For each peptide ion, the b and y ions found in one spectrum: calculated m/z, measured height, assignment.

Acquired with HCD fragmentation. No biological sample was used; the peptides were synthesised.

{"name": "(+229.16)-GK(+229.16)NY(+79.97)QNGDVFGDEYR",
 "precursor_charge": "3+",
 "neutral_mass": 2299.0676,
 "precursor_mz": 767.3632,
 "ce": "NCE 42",
 "moz": [175.12, 287.19, 322.73, 338.18, 379.75, 467.22, 501.26, 565.29, 582.25, 622.32, 639.27, 644.45, 650.83, 708.34, 757.87, 786.34, 859.92, 885.41, 917.43, 1000.44, 1057.46, 1063.49, 1171.50, 1299.56],
 "intensity": [89, 13, 9, 100, 19, 82, 9, 10, 5, 8, 20, 5, 8, 74, 12, 24, 4, 49, 7, 8, 13, 5, 12, 5],
 "label": ["y1", "b1", "b2 2+", "y2", "b3 2+", "y3", "b4 2+", "b5 2+", "y4", "b6 2+", "y5", "b2", "b7 2+", "b8 2+", "b9 2+", "y6", "b11 2+", "y7", "b12 2+", "y8", "y9", "b14 2+", "y10", "y11"]}

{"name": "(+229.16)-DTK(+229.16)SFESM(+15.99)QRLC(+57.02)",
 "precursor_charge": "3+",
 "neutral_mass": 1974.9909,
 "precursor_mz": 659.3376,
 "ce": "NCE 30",
 "moz": [179.05, 292.13, 345.20, 402.26, 445.77, 448.23, 519.31, 576.29, 583.83, 627.34, 700.86, 764.89, 765.88, 810.36, 816.41, 842.94, 939.40, 1173.50],
 "intensity": [51, 20, 51, 25, 25, 7, 45, 13, 100, 37, 13, 4, 4, 7, 10, 4, 3, 1],
 "label": ["y1", "y2", "b1", "b3 2+", "b4 2+", "y3", "b5 2+", "y4", "b6 2+", "b7 2+", "b8 2+", "b9 2+", "y10 2+", "y6", "y11 2+", "b10 2+", "y7", "y9"]}

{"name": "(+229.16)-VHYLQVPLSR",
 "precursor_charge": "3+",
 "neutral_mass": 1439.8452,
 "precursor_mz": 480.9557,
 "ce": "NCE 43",
 "moz": [175.12, 233.65, 236.65, 262.15, 315.18, 329.24, 371.73, 375.24, 435.76, 466.30, 472.29, 571.36, 629.36, 699.41, 742.44, 812.50],
 "intensity": [18, 14, 4, 7, 10, 50, 2, 8, 1, 100, 44, 9, 19, 6, 5, 2],
 "label": ["y1", "b2 2+", "y4 2+", "y2", "b3 2+", "b1", "b4 2+", "y3", "b5 2+", "b2", "y4", "y5", "b3", "y6", "b4", "y7"]}

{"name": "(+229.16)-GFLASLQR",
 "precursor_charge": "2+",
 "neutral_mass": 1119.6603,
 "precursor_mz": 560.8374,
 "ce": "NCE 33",
 "moz": [175.12, 287.19, 303.18, 344.21, 416.26, 434.26, 503.29, 547.34, 574.33, 618.38, 687.41, 705.41, 818.50, 834.48, 946.56],
 "intensity": [100, 18, 6, 10, 4, 20, 7, 25, 12, 32, 21, 42, 21, 5, 17],
 "label": ["y1", "b1", "y2", "y6 2+", "y3", "b2", "y4", "b3", "y5", "b4", "y6", "b5", "b6", "y7", "b7"]}

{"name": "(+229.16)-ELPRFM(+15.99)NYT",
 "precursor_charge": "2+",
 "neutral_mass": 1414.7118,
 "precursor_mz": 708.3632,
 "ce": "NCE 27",
 "moz": [283.13, 359.21, 363.23, 436.76, 472.30, 510.28, 567.30, 648.83, 872.52, 944.43, 1019.55, 1057.51, 1133.60],
 "intensity": [11, 13, 3, 6, 16, 13, 44, 100, 13, 11, 8, 11, 13],
 "label": ["y2", "b1", "b4 2+", "b5 2+", "b2", "b6 2+", "b7 2+", "b8 2+", "b5", "y7", "b6", "y8", "b7"]}

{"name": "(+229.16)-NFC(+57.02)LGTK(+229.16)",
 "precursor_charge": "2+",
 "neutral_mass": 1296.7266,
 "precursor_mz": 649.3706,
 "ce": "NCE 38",
 "moz": [344.21, 376.28, 477.32, 491.28, 534.34, 647.43, 651.31, 764.40, 807.46, 821.42, 922.47, 954.53],
 "intensity": [100, 54, 28, 42, 80, 40, 66, 21, 30, 18, 10, 21],
 "label": ["b1", "y1", "y2", "b2", "y3", "y4", "b3", "b4", "y5", "b5", "b6", "y6"]}

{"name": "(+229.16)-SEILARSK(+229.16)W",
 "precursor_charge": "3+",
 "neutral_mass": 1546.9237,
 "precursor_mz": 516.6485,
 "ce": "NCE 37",
 "moz": [205.10, 317.20, 403.25, 438.77, 446.24, 450.28, 493.80, 495.31, 551.85, 559.33, 562.36, 616.37, 649.39, 672.41, 743.45, 876.53, 986.58, 989.61],
 "intensity": [7, 10, 2, 3, 75, 19, 3, 8, 34, 100, 27, 14, 63, 56, 19, 3, 3, 3],
 "label": ["y1", "b1", "y4 2+", "y5 2+", "b2", "b6 2+", "b7 2+", "y6 2+", "y7 2+", "b3", "y2", "y8 2+", "y3", "b4", "b5", "y5", "b7", "y6"]}

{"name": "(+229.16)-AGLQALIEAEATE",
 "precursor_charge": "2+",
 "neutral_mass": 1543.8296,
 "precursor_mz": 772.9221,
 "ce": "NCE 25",
 "moz": [148.06, 249.11, 320.15, 449.19, 471.31, 520.22, 599.37, 649.27, 670.41, 783.49, 896.58, 1025.62, 1096.66, 1225.70, 1296.74],
 "intensity": [19, 74, 17, 11, 6, 6, 11, 9, 31, 86, 100, 51, 33, 34, 21],
 "label": ["y1", "y2", "y3", "y4", "b3", "y5", "b4", "y6", "b5", "b6", "b7", "b8", "b9", "b10", "b11"]}

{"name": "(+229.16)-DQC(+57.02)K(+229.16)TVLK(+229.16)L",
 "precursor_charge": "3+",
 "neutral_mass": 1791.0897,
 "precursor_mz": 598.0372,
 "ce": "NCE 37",
 "moz": [132.10, 345.20, 473.26, 489.36, 495.78, 546.30, 580.41, 595.83, 602.44, 633.29, 652.38, 660.43, 701.51, 724.46, 802.56, 1091.59, 1190.66, 1303.74],
 "intensity": [4, 100, 19, 52, 36, 61, 23, 99, 73, 12, 61, 26, 28, 87, 29, 5, 7, 6],
 "label": ["y1", "b1", "b2", "y2", "b4 2+", "b5 2+", "y6 2+", "b6 2+", "y3", "b3", "b7 2+", "y7 2+", "y4", "y8 2+", "y5", "b5", "b6", "b7"]}